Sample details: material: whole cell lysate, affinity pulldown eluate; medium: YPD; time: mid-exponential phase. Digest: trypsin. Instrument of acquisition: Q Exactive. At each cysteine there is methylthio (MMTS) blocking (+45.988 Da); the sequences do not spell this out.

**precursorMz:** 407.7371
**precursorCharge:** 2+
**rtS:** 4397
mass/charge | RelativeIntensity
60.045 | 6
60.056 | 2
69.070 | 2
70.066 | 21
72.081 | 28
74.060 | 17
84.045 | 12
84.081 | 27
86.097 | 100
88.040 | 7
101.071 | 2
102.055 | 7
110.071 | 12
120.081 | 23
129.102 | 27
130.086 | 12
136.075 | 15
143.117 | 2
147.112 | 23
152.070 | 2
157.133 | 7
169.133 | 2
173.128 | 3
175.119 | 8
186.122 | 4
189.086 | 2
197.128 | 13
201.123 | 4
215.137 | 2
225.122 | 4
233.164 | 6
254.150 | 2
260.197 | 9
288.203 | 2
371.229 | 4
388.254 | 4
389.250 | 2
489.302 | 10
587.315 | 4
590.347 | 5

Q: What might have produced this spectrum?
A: (-17.03)-QLTTQLK - 99%

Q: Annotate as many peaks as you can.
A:
| m/z | ion |
|---|---|
| 74.060 | imm T |
| 84.045 | a1 |
| 84.081 | imm K-NH3 |
| 86.097 | imm L/I |
| 101.071 | imm Q |
| 129.102 | y1-H2O |
| 130.086 | y1-NH3 |
| 147.112 | y1 |
| 197.128 | a2 |
| 215.137 | int LT |
| 225.122 | b2 |
| 260.197 | y2 |
| 371.229 | y3-NH3 |
| 388.254 | y3 |
| 489.302 | y4 |
| 590.347 | y5 |

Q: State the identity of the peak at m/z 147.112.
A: The signal at m/z 147.112 is annotated y1: the last residue (K), charge 1+.

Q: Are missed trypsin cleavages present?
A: No site was missed.

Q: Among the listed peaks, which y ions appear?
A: y1, y2, y3, y4 and y5.